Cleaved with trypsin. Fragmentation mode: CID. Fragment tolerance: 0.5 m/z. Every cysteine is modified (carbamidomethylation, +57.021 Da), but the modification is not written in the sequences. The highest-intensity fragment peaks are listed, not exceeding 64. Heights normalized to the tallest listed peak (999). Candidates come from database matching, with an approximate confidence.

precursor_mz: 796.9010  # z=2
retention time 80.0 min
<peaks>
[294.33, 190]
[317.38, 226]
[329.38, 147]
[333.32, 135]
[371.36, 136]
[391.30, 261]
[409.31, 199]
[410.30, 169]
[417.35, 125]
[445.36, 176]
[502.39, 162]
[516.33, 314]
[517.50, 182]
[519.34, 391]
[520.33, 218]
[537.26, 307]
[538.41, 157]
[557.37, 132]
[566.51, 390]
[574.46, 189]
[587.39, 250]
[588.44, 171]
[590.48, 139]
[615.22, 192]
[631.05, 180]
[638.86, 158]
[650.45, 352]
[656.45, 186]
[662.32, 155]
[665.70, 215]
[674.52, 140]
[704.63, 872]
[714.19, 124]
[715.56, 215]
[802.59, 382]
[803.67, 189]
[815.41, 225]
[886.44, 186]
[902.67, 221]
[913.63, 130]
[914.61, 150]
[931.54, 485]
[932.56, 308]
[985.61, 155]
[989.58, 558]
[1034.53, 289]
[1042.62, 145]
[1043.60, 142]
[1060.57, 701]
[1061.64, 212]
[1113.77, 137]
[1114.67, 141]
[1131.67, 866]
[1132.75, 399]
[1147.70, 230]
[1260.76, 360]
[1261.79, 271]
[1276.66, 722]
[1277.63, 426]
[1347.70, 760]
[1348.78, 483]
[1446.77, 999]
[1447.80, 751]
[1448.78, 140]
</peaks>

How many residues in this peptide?
Residue count: 14.

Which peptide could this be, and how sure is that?
1. ANFEAEESRLEAVK: 99%

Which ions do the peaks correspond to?
317.38 y3; 715.56 y6; 802.59 y7; 931.54 y8; 1060.57 y9; 1131.67 y10; 566.51 y10++; 1260.76 y11; 631.05 y11++; 704.63 y12++; 333.32 b3; 662.32 b6; 1034.53 b9; 1147.70 b10; 574.46 b10++; 1276.66 b11; 638.86 b11++; 1347.70 b12; 674.52 b12++; 1446.77 b13; 914.61 y8-NH3; 1042.62 y9-H2O; 1114.67 y10-NH3; 445.36 b4-NH3; 516.33 b5-NH3; 803.67 y7 iso1; 932.56 y8 iso1; 1061.64 y9 iso1; 1132.75 y10 iso1; 1261.79 y11 iso1; 1277.63 b11 iso1; 1348.78 b12 iso1; 1447.80 b13 iso1

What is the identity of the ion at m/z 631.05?
Ion: y11++. m/z: 631.05. Corresponds to the last 11 residues (EAEESRLEAVK), charge 2+.

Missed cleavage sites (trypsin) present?
1 altogether: after R9.

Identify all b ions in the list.
b3, b6, b9, b10, b11, b12 and b13.

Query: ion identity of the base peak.
m/z: 1446.77 | Ion: b13 | Description: the first 13 residues (ANFEAEESRLEAV), charge 1+